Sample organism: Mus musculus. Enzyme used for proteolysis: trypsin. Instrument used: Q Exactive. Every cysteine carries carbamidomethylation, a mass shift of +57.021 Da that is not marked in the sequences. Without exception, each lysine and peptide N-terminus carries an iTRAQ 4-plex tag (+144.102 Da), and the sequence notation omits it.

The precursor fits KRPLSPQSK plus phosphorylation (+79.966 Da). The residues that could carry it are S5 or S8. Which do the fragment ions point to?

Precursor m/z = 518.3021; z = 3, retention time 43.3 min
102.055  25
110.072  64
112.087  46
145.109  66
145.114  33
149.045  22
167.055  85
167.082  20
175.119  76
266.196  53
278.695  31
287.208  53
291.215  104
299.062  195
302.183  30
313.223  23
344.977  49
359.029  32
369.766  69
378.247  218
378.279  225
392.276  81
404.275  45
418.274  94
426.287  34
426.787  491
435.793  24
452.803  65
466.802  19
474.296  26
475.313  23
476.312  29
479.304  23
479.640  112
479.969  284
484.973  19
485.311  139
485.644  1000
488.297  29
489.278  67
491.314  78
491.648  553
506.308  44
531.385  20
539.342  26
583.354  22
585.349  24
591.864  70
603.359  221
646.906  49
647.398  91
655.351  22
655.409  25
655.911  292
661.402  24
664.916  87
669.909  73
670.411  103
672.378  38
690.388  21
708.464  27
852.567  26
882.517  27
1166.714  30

Looking at y2 at 378.247, y3 at 506.308 and y4 at 603.359, the match is with S5, not with S8. Site = S5; peptide = KRPLS[+79.9663]PQSK.

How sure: very strong
Peak identities:
291.215: y1
378.247: y2
506.308: y3
603.359: y4
302.183: y4(2+)
287.208: b2(2+)
392.276: b4(2+)
488.297: y3-H2O
489.278: y3-NH3
585.349: y4-H2O
672.378: y5-H3PO4
882.517: y7-H3PO4
278.695: b2-NH3(2+)
852.567: b5-H3PO4
426.787: b5-H3PO4(2+)
475.313: b6-H3PO4(2+)
539.342: b7-H3PO4(2+)
485.644: p-H3PO4(3+)
112.087: Imm-R-NH3
145.109: intact tag